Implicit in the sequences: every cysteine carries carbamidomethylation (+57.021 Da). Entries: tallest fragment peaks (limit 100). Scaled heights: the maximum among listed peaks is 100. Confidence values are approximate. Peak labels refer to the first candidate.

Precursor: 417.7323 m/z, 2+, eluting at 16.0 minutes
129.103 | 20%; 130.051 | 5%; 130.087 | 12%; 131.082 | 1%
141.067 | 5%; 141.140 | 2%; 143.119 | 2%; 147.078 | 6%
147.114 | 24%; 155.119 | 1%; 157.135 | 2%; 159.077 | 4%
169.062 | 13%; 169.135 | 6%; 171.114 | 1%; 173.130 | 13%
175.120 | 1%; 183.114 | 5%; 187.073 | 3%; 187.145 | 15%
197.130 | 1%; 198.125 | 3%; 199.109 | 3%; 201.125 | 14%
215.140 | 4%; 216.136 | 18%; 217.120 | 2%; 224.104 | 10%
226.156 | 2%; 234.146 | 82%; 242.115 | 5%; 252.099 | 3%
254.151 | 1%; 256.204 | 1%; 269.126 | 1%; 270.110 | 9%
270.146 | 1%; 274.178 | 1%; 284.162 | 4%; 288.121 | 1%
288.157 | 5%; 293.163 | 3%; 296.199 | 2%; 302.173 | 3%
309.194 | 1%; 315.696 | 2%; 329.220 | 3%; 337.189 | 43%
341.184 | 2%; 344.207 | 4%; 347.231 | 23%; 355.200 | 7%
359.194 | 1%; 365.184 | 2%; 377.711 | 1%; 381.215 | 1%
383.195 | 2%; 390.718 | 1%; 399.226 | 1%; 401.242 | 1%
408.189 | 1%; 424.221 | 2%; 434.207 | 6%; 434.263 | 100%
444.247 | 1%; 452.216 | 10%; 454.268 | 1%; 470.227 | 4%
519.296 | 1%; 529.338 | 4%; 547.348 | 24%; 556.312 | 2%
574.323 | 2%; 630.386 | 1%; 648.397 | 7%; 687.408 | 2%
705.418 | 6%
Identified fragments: 147.114 is y1+ | 234.146 is y2+ | 347.231 is y3+ | 434.263 is y4+ | 547.348 is y5+ | 274.178 is y5++ | 648.397 is y6+ | 705.418 is y7+ | 187.073 is b2+ | 288.121 is b3+ | 129.103 is y1-H2O+ | 130.087 is y1-NH3+ | 216.136 is y2-H2O+ | 217.120 is y2-NH3+ | 329.220 is y3-H2O+ | 529.338 is y5-H2O+ | 630.386 is y6-H2O+ | 315.696 is y6-H2O++ | 687.408 is y7-H2O+ | 344.207 is y7-H2O++ | 169.062 is b2-H2O+ | 270.110 is b3-H2O+ | 383.195 is b4-H2O+ | 470.227 is b5-H2O+ | 159.077 is a2+ | 173.130 is internal LS-CO | 183.114 is internal LS-H2O | 187.145 is internal TL-CO | 197.130 is internal TL-H2O | 201.125 is internal LS | 215.140 is internal TL | 270.146 is internal SLS-H2O | 284.162 is internal TLS-H2O | 288.157 is internal SLS | 302.173 is internal TLS | 359.194 is internal GTLS | 401.242 is internal LSLS
Putative peptide: EGTLSLSK - 99%
Modifications: none; Calculated monoisotopic mass: 833.4494 Da; Error: +0.7 ppm; Intensity explained: 74%; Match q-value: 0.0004; Source protein: S-layer protein (KsCSTR_09970, A0A6G7GLF5); Position in protein: 1028-1035; Taxon: Kuenenia stuttgartiensis; Observed mass: 833.450 Da; Order taken from the database: none

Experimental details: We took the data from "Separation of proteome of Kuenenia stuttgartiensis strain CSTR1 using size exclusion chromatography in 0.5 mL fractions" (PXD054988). Organism(s): Candidatus Kuenenia stuttgartensis. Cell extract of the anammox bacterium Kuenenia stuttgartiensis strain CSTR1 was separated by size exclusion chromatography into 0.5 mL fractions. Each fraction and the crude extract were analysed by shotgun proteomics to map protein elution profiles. Recorded for this sample: run type: fraction series; strain: CSTR1; material: cell extract; extract: size exclusion fraction F4 (0.5 mL); fraction: F4. The digest was prepared with trypsin. Tandem mass spectra were obtained on Orbitrap Fusion by means of HCD fragmentation.